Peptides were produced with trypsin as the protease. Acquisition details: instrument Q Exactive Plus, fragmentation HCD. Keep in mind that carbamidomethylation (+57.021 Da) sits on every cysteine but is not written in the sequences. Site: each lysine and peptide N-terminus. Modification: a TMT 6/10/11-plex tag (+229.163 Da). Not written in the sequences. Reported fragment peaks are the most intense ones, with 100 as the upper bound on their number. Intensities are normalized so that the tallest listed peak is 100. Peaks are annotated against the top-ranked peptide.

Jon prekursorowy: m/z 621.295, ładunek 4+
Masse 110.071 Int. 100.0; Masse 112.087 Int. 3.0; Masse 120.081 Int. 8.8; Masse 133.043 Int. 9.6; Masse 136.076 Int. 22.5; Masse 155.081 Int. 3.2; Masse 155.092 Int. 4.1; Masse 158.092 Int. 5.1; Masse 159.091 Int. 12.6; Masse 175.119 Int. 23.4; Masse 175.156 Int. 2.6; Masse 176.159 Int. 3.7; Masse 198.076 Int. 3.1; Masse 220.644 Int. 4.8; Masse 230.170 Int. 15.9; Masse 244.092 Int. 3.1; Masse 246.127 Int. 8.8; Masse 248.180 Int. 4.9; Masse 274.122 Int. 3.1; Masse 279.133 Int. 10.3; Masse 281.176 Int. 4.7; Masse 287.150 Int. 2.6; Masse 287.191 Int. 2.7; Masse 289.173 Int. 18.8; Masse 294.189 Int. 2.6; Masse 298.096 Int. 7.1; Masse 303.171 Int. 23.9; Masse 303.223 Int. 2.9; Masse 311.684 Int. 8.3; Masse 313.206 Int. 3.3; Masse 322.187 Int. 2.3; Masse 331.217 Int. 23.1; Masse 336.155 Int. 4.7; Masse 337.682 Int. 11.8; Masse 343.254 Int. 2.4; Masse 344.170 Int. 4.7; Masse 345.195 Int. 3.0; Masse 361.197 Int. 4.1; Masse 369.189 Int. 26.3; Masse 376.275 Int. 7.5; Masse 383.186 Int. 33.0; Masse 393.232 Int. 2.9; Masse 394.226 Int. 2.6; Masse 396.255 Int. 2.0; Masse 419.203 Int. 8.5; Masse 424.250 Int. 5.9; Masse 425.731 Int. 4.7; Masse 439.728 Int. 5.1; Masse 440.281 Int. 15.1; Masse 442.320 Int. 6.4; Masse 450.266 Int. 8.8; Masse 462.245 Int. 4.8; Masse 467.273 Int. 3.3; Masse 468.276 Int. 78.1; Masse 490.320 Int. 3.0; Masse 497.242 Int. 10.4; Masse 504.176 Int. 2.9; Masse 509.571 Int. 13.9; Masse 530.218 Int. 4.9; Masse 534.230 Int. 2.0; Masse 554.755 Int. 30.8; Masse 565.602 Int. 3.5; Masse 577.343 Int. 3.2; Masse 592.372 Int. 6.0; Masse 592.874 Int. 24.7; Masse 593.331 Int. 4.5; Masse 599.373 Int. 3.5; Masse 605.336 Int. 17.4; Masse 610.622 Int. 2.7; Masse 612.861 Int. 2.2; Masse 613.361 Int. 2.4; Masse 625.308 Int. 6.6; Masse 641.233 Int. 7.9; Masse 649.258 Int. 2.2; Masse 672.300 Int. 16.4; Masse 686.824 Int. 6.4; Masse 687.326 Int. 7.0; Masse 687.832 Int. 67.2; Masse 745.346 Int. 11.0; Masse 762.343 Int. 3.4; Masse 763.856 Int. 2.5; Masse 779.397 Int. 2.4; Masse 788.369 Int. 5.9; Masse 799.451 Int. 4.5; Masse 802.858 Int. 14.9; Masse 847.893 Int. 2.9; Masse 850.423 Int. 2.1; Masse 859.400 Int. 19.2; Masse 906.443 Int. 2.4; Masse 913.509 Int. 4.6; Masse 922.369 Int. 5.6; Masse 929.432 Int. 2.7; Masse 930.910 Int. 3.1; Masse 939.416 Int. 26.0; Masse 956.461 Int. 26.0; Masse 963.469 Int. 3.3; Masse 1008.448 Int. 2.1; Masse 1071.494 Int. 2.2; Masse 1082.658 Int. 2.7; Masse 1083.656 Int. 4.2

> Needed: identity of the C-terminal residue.
Arginine, R.

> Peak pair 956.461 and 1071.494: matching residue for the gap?
Observed difference: 115.033. Matching residue: aspartate (D). Residue mass: 115.027.

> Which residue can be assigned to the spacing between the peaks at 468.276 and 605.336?
Subtraction gives 137.060, which matches the residue mass of histidine (H) (137.059).

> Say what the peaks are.
110.071 immonium H | 112.087 immonium R-NH3 | 120.081 immonium F | 133.043 immonium C(cam) | 136.076 immonium Y | 158.092 y1-NH3 | 159.091 immonium W | 175.119 y1 | 230.170 tag ion | 246.127 int. CI-CO | 274.122 int. CI | 298.096 int. HC | 303.171 b3^2 | 303.223 a1 | 331.217 b1 | 344.170 y2-NH3 | 361.197 y2 | 369.189 int. RDP | 383.186 b4^2 | 419.203 int. DFR | 439.728 b5^2 | 440.281 a2 | 450.266 b2-H2O | 462.245 y3 | 468.276 b2 | 497.242 b6^2 | 504.176 int. CIDD | 509.571 b10^3 | 534.230 int. DDFR | 554.755 b7^2 | 565.602 b12^3 | 577.343 a3 | 605.336 b3 | 625.308 y4 | 672.300 y15^3 | 687.832 y10^2 | 745.346 y11^2 | 763.856 b10^2 | 788.369 y5 | 802.858 y12^2 | 847.893 b12^2 | 859.400 y6 | 929.432 b13^2 | 930.910 y14-NH3^2 | 939.416 y14^2 | 956.461 y7 | 1071.494 y8

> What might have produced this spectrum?
THHCIDDFRDPAYYTWR
Confidence: confident
Runners-up: none found

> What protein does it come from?
Dissimilatory-type sulfite reductase subunit beta (dsrB, A0A6P1ZKV4), residues 358 to 374.

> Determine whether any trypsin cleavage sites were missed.
After R9; 1 in total.